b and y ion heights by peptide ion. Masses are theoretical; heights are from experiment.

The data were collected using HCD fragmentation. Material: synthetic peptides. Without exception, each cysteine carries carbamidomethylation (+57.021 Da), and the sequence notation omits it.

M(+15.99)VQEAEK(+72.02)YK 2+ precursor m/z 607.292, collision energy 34
* 147.1128,100 y1
* 247.1111,40 b2
* 310.1761,64 y2
* 320.1711,14 y4++
* 375.1697,39 b3
* 484.2402,8 y7++
* 504.2122,6 b4
* 510.2922,66 y3
* 639.3348,40 y4
* 710.3719,73 y5
* 839.4146,79 y6
* 967.4731,87 y7
* 1066.5415,21 y8

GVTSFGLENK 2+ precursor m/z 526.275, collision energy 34
* 147.1128,19 y1
* 157.0972,64 b2
* 258.1448,16 b3
* 261.1557,62 y2
* 345.1768,2 b4
* 354.1898,4 y6++
* 390.1983,29 y3
* 448.2296,9 y8++
* 492.2453,1 b5
* 503.2824,15 y4
* 560.3038,96 y5
* 707.3723,92 y6
* 794.4043,74 y7
* 895.4520,100 y8
* 905.4363,4 b9

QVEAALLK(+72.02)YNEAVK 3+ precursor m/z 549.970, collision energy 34
* 147.1128,89 y1
* 228.1343,8 b2
* 246.1812,8 y2
* 357.1768,29 b3
* 428.2140,100 b4
* 499.2511,66 b5
* 612.3351,39 b6
* 725.4192,7 b7

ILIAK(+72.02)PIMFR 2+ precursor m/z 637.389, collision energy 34
* 175.1190,22 y1
* 227.1754,54 b2
* 322.1874,4 y2
* 332.1860,3 y5++
* 340.2595,10 b3
* 411.2966,4 b4
* 432.2440,7 y6++
* 453.2278,3 y3
* 566.3119,3 y4
* 663.3647,100 y5
* 863.4808,22 y6
* 934.5179,79 y7
* 1047.6019,61 y8
* 1160.6860,7 y9

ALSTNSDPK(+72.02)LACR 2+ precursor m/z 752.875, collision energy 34
* 175.1190,100 y1
* 185.1284,92 b2
* 272.1605,24 b3
* 786.3629,10 b8

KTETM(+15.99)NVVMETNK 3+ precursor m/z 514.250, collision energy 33
* 131.0815,1 y2++
* 147.1128,20 y1
* 181.6053,5 y3++
* 230.1499,7 b2
* 246.1266,2 y4++
* 261.1557,22 y2
* 304.1414,13 b5++
* 311.6469,4 y5++
* 359.1925,8 b3
* 361.1629,15 b6++
* 361.1811,1 y6++
* 362.2034,43 y3
* 410.6971,8 b7++
* 460.2313,15 b8++
* 460.2402,15 b4
* 491.2460,30 y4
* 590.2728,2 b10++
* 607.2756,32 b5
* 622.2865,100 y5
* 721.3549,82 y6
* 820.3869,28 b7
* 919.4553,5 b8
* 934.4662,4 y8

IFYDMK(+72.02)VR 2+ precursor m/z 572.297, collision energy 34
* 175.1190,12 y1
* 261.1598,14 b2
* 274.1874,3 y2
* 303.1756,1 y4++
* 474.3035,6 y3
* 605.3439,35 y4
* 720.3709,38 y5
* 883.4342,100 y6
* 1030.5027,36 y7

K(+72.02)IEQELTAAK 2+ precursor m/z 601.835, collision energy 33
* 147.1128,15 y1
* 218.1499,12 y2
* 289.1870,13 y3
* 314.2074,19 b2
* 350.6792,1 b5++
* 390.2347,18 y4
* 443.2500,8 b3
* 457.7451,1 b7++
* 501.7769,1 y9++
* 503.3188,12 y5
* 571.3086,2 b4
* 632.3614,13 y6
* 700.3512,6 b5
* 760.4199,18 y7
* 813.4352,1 b6
* 889.4625,100 y8
* 914.4829,1 b7
* 985.5201,2 b8
* 1002.5466,25 y9
* 1056.5571,6 b9